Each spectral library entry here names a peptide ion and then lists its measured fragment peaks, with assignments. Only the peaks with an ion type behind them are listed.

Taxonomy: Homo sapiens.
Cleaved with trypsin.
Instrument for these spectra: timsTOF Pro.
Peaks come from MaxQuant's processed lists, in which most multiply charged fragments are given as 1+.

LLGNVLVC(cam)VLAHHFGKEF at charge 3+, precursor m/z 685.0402
284.193	23	b3+
374.184	43	y6-NH3++
469.317	22	a5+
480.277	25	b5-NH3+
497.304	66	b5+
592.389	37	b6-H2O+
592.820	34	y10++
593.372	45	b6-NH3+
627.306	55	y5+
679.361	37	p-NH3+++
819.441	26	y14-H2O++
828.440	101	y14++
885.477	65	y15++
901.449	21	y7+
972.462	37	y8+
1085.552	82	y9+
1443.723	276	y12+
1809.929	269	y16-NH3+
1826.950	999	y16+
1923.008	47	y17-NH3+
1940.031	168	y17+
2053.094	258	p+
Probability: 0.99

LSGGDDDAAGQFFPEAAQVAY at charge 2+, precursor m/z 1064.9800
253.117	40	y2+
298.139	129	internal PEA
317.110	42	internal SGGD
369.175	168	internal PEAA
370.210	81	internal AAQV
462.234	55	y4-H2O+
480.242	136	y4+
497.236	638	internal PEAAQ
545.219	74	b6+
596.303	305	internal PEAAQV
660.247	159	b7+
713.269	79	b8-H2O+
731.289	190	b8+
774.326	72	a9+
784.317	112	b9-H2O+
802.324	258	b9+
831.393	73	y8-NH3+
848.417	999	y8+
859.345	97	b10+
987.405	358	b11+
995.493	250	y9+
1116.458	54	b12-H2O+
1117.439	50	b12-NH3+
1134.472	293	b12+
1253.552	47	a13+
1263.536	63	b13-H2O+
1264.528	81	b13-NH3+
1281.545	754	b13+
1360.592	162	b14-H2O+
1507.638	120	b15+
1560.673	53	b16-H2O+
1578.682	380	b16+
1876.842	414	b19+
Probability: 0.99